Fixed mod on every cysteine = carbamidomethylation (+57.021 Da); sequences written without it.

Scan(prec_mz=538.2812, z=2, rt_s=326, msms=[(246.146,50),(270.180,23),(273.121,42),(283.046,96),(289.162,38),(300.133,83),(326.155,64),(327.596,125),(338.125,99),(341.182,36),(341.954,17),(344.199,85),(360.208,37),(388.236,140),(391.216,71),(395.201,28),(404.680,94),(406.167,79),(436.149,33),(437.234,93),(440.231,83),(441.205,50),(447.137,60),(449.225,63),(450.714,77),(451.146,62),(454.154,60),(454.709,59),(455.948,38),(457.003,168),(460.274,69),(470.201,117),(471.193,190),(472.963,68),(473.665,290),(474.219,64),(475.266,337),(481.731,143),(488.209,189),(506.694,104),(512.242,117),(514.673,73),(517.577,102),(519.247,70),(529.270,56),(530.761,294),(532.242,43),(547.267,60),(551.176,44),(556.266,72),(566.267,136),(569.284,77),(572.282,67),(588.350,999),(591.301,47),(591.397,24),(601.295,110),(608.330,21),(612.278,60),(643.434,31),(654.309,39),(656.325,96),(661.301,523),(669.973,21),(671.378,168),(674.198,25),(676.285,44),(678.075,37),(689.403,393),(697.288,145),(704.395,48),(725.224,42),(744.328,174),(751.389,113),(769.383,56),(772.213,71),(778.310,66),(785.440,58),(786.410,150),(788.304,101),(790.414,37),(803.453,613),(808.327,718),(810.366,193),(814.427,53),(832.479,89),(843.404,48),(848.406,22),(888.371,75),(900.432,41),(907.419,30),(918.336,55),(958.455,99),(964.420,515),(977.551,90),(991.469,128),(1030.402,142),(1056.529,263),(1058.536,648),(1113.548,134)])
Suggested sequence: SGQNTLSVGGR
Confidence: 99%
Alternative assignments: -
Elemental formula: C42H74N16O17
Calculated mass: 1074.5418 Da
Precursor error: +5.6 ppm
Backbone bonds with an ion: 6 of 10
Measured neutral mass: 1074.548 Da
Stretches of unproven order: S1-Q3, G9-R11
Fragment annotation:
m/z 289.162: y3
m/z 388.236: y4
m/z 475.266: y5
m/z 588.350: y6
m/z 689.403: y7
m/z 803.453: y8
m/z 273.121: b3
m/z 488.209: b5
m/z 601.295: b6
m/z 671.378: y7-H2O
m/z 785.440: y8-H2O
m/z 786.410: y8-NH3
m/z 470.201: b5-H2O
m/z 471.193: b5-NH3
m/z 769.383: b8-H2O
m/z 529.270: parent-H2O++
m/z 300.133: internal-GQN

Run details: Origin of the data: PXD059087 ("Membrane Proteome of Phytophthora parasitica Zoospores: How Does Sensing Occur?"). Source species: Phytophthora nicotianae. Sample details: material: zoospore flagella membrane fraction; time: zoospore stage; medium: V8 liquid medium, then 2% water agar for 7 days, zoospores released in water; extract: membrane-enriched (Mem-PER), SDS-PAGE gel band in-gel tryptic digest. Cleaved with trypsin. Instrument used: timsTOF Pro.